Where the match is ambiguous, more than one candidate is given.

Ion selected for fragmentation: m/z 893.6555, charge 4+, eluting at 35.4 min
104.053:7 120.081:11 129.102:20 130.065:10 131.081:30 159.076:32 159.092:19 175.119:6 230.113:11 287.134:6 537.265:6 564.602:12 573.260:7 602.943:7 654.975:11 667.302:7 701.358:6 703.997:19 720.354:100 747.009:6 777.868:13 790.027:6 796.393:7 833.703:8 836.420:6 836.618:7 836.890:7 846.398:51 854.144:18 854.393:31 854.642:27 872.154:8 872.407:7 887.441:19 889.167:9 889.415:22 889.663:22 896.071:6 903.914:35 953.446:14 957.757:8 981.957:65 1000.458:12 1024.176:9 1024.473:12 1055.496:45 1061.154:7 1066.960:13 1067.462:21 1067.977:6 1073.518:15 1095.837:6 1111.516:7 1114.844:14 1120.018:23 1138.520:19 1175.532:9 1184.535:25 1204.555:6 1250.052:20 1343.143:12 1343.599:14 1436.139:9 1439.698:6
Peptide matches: {"SAAGSQAKWWMEEFGVDHDPSRVYGENNTFR": "99%"}
Elemental formula: C157H223N45O50S
Monoisotopic mass: 3570.6011 Da
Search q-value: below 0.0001
Organism: Akkermansia muciniphila
Neutral mass: 3570.593 Da
Annotation: 175.119 -> y1 | 1000.458 -> y8 | 1439.698 -> y12 | 720.354 -> y12++ | 777.868 -> y13++ | 846.398 -> y14++ | 564.602 -> y14+++ | 903.914 -> y15++ | 602.943 -> y15+++ | 953.446 -> y16++ | 981.957 -> y17++ | 654.975 -> y17+++ | 1055.496 -> y18++ | 703.997 -> y18+++ | 1120.018 -> y19++ | 747.009 -> y19+++ | 1184.535 -> y20++ | 790.027 -> y20+++ | 1250.052 -> y21++ | 833.703 -> y21+++ | 1436.139 -> y23++ | 957.757 -> y23+++ | 1095.837 -> y27+++ | 1114.844 -> y28+++ | 1138.520 -> y29+++ | 854.144 -> y29++++ | 159.076 -> b2 | 230.113 -> b3 | 287.134 -> b4 | 573.260 -> b7 | 701.358 -> b8 | 887.441 -> b9 | 1073.518 -> b10 | 537.265 -> b10++ | 1204.555 -> b11 | 667.302 -> b12++ | 1066.960 -> b19++ | 1175.532 -> y20-H2O++ | 131.081 -> a2 | 889.167 -> parent-H2O++++ | 104.053 -> imm M | 120.081 -> imm F | 159.092 -> imm W | 854.393 -> y29++++ M+1 | 854.642 -> y29++++ M+2 | 889.415 -> parent-H2O++++ M+1 | 889.663 -> parent-H2O++++ M+2 | 1067.462 -> b19++ M+1

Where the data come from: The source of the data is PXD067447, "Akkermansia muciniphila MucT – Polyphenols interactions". Species: Akkermansia muciniphila ATCC BAA-835. Digestion enzyme: trypsin. The spectra come from Orbitrap Exploris 480, and fragmentation was by HCD.